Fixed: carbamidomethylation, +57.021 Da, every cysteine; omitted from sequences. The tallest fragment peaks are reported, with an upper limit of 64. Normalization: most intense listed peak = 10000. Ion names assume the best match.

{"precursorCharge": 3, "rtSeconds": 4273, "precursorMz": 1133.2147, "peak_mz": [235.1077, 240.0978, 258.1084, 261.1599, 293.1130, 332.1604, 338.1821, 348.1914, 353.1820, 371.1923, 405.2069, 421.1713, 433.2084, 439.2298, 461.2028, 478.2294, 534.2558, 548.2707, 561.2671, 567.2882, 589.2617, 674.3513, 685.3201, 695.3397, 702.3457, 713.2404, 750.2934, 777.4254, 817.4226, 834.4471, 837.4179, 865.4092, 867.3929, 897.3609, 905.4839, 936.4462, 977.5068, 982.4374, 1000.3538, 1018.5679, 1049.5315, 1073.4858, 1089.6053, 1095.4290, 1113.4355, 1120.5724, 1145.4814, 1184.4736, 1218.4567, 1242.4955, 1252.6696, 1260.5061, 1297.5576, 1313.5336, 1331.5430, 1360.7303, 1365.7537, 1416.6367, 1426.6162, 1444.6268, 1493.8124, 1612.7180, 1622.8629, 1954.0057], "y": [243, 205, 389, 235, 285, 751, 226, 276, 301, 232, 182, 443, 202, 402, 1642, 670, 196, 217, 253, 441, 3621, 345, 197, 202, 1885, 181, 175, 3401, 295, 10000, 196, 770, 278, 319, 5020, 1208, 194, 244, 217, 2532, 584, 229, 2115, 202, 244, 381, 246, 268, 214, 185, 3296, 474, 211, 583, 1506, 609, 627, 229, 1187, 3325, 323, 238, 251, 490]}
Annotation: y7 at 834.4471, y8 at 905.4839, int(PAYEQ) at 589.2617, y6 at 777.4254, b13 at 1444.6268, y11 at 1252.6696, y9 at 1018.5679, y10 at 1089.6053, int(PAYEQI) at 702.3457, int(PAYE) at 461.2028, b12 at 1331.5430, b13-H2O at 1426.6162, int(PAY) at 332.1604, y12 at 1365.7537, b12-H2O at 1313.5336, y17 at 1954.0057, b11 at 1260.5061, int(YEQ) at 421.1713, y4 at 567.2882, y3 at 439.2298, int(EQ) at 258.1084, y13 at 1493.8124, int(EQI-H2O) at 353.1820, y7-NH3 at 817.4226, int(YE) at 293.1130, b8 at 867.3929, int(IYA) at 348.1914, y14 at 1622.8629, b10 at 1145.4814, int(AY) at 235.1077, b15 at 1612.7180, b2 at 261.1599, int(EQI) at 371.1923, a13 at 1416.6367, y2 at 338.1821, b5 at 548.2707, int(EQ-H2O) at 240.0978, b6 at 695.3397, int(YEQI) at 534.2558, y17(2+) at 977.5068, b11-H2O at 1242.4955
Top candidate: IFASEFGDDYDAIPAYEQIYALAGPIQTYR
Chance of being right: 0.99
Formula: C158H225N35O49; Monoisotopic mass: 3396.6190 Da; Precursor mass error: +1.0 ppm; Matched intensity: 86%; Protein match: Slr1855 protein (slr1855, P73606); Location: 218-247; Neutral mass: 3396.622 Da; Residues whose order the peaks leave open: I1-F2, A3-E5, G7-D8, D9-Y10, P14-A15, P25-I26, Y29-R30

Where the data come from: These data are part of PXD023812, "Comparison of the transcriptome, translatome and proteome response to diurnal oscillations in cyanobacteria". Species sampled: Synechocystis sp. PCC 6803 substr. GT-I. Sample conditions: strain: PCC 6803 substrain GT-I; material: cells; medium: BG-11; setting: turbidostat photobioreactor, artificial day-night light regime, 7% CO2. The peptides come from proteins digested with trypsin. Instrument and fragmentation method: Q Exactive HF, HCD.